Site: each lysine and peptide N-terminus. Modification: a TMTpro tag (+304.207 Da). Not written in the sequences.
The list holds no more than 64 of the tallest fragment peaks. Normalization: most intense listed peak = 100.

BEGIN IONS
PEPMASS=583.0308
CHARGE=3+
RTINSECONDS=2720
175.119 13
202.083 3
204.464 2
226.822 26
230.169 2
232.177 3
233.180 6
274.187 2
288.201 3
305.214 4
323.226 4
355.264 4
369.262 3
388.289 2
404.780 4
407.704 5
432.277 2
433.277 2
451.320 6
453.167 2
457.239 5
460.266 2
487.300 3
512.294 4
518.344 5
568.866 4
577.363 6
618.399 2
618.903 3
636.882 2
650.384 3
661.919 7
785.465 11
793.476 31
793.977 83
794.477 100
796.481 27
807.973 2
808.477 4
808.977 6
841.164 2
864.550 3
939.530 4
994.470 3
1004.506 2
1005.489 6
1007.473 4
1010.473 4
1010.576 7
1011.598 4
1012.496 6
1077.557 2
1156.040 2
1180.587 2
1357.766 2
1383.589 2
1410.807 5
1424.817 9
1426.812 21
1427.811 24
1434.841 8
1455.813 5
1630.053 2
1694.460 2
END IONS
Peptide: KAGGLTVSHLR
Confidence: probable, 90%
PTMs: only the fixed ones | Matched intensity: 13% | Cleavages seen: 8 of 10 | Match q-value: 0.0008 | Neutral mass: 1746.071 Da | Order not fixed by the main ion series: G3-L5
Marked peaks: y1 (175.119), y2 (288.201), whole tag (305.214), b1++ (369.262), b2++ (404.780), y4 (512.294), b5++ (518.344), b6++ (568.866), parent-NH3+++ (577.363), b7++ (618.399), b7++ iso1 (618.903), b8++ (661.919), y9 (939.530), y10 (1010.576)

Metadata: Enzyme: trypsin. These spectra were measured on Orbitrap Fusion Lumos.